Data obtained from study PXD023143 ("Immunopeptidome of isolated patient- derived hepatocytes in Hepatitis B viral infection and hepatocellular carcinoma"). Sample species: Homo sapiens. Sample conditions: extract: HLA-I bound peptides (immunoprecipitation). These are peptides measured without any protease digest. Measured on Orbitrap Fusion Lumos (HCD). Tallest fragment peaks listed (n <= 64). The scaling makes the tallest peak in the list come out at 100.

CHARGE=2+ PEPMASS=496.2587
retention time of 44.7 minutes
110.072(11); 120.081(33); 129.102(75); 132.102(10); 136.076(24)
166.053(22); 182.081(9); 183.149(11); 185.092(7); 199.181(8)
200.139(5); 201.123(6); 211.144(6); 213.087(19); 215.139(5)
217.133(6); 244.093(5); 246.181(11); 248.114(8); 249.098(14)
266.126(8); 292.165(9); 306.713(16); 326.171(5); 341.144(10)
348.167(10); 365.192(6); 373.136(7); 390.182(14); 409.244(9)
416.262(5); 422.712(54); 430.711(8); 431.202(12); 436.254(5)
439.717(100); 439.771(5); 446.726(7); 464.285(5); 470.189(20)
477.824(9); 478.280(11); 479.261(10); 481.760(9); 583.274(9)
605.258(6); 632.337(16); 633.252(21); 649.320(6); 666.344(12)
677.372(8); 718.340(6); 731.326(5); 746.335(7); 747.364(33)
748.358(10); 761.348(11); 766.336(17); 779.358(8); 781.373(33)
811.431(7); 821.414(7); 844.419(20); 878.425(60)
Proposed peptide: LPDQEYKV (99%)
Modified residues: none
Formula: C45H70N10O15
Precursor mass error: +0.6 ppm
Matched intensity: 41%
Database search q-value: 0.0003
Protein's organism: Homo sapiens
Observed mass: 990.503 Da
Order not shown by the fragments: Q4-E5, K7-V8
Marked peaks: y2 (246.181), y3 (409.244), y5 (666.344), y6 (781.373), y7 (878.425), y7²⁺ (439.717), b2 (211.144), b3 (326.171), b5 (583.274), b6 (746.335), y5-NH3 (649.320), y7-H2O²⁺ (430.711), y7-NH3²⁺ (431.202), a2 (183.149), a6 (718.340), int. PDQ (341.144), int. DQE (373.136), int. PDQE (470.189), int. PDQEY (633.252), int. PDQEYK (761.348), imm(Y) (136.076)